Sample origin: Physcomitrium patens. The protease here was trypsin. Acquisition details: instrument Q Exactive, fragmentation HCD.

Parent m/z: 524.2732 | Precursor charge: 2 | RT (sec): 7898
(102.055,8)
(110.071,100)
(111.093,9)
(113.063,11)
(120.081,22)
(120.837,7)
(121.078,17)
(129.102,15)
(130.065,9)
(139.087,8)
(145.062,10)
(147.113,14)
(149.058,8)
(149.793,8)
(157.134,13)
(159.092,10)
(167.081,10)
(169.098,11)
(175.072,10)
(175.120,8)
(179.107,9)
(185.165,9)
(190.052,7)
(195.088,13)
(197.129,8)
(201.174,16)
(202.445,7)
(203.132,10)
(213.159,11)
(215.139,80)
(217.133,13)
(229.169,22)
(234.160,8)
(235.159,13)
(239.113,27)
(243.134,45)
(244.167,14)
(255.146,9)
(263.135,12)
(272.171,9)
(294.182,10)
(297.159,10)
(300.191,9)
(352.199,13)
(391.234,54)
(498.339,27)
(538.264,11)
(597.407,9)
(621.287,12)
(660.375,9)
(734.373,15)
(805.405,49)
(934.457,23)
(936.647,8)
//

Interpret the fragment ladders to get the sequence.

Precursor neutral mass is 1046.532 Da (m/z 524.2732, charge state 2+).

y-ion series, C-terminus onward, starting at 19.018 (water plus a proton):
y1 147.113: +128.095 = K
y2 294.182: +147.069 = F
y3 391.234: +97.052 = P
y5 621.287: +230.053 = perhaps D + D
y6 734.373: +113.086 = L/I
y7 805.405: +71.032 = A
y8 934.457: +129.052 = E
Last y ion to MH+: 113.08 = L/I

These singly charged ions give only part of the sequence: LEAL{230.053}PFK. Read L as L or I.

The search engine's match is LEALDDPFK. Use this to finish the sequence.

230.053 Da is DD, whose residues add up to 230.054.
Its calculated mass is 1046.528 Da, and the precursor gives 1046.532.

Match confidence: almost certain
Fragment ions:
y(1) 147.11
y(2) 294.18
y(3) 391.23
y(5) 621.29
y(6) 734.37
y(7) 805.41
y(8) 934.46
b(2) 243.13
y(1)-H2O 129.10
a(2) 215.14
E immonium 102.06
F immonium 120.08